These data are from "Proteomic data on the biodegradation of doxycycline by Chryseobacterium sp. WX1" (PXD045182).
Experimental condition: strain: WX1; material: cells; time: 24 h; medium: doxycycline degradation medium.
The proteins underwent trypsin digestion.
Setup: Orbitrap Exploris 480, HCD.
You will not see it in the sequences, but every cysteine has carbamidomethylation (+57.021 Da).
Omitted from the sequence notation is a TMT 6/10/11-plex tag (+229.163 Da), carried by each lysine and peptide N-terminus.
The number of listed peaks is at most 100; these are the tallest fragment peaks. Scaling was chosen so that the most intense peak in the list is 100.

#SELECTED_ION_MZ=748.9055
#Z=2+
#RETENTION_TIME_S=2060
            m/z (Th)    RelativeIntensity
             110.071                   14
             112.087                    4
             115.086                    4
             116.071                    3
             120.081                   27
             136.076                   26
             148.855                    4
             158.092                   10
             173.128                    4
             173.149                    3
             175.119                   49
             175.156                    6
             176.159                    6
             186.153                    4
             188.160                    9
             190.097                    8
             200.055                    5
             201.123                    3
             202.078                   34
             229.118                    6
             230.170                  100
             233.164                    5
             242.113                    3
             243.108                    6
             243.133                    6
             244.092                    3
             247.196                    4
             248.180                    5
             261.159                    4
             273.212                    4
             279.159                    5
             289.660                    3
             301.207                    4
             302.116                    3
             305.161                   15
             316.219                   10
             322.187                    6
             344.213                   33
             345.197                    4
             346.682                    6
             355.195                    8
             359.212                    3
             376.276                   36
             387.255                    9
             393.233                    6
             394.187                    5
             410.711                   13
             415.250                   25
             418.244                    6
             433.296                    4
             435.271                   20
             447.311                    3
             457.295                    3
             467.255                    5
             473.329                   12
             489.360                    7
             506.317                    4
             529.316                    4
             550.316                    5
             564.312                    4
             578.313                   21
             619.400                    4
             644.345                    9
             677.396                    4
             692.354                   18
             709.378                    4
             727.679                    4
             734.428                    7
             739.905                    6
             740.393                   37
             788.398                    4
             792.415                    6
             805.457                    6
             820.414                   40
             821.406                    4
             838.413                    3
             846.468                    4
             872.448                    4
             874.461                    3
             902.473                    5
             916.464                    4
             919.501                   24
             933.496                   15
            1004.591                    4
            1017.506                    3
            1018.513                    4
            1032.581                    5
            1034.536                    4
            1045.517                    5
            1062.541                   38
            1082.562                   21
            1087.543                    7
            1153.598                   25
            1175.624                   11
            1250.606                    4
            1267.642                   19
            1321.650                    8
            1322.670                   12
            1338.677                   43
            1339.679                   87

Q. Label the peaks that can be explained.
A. {"112.09": "Imm-R-NH3", "120.08": "Imm-F", "136.08": "Imm-Y", "158.09": "y1-NH3", "175.12": "y1", "230.17": "intact tag", "233.16": "int(LF-CO)", "243.11": "int(NQ)", "243.13": "int(LE)", "261.16": "int(LF)", "305.16": "y2-NH3", "316.22": "a1", "322.19": "y2", "344.21": "b1", "387.26": "a2", "415.25": "b2", "418.24": "y3-NH3", "435.27": "y3", "550.32": "a3", "564.31": "y4", "578.31": "b3", "677.40": "y5", "692.35": "b4", "739.91": "prec-H2O++", "740.39": "prec-NH3++", "792.42": "a5", "805.46": "y6", "820.41": "b5", "902.47": "y7-NH3", "916.46": "b6-NH3", "919.50": "y7", "933.50": "b6", "1045.52": "b7-NH3", "1062.54": "b7", "1082.56": "y8", "1153.60": "y9", "1175.62": "b8"}

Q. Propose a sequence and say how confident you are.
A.
1. NAYNQLELFR [0.99]

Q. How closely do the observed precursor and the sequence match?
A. The m/z should be 748.9066 in theory, so the error is -1.4 ppm.

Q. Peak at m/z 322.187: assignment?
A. The peak at m/z 322.187 comes from y2, that is, the last 2 residues (FR), charge 1+.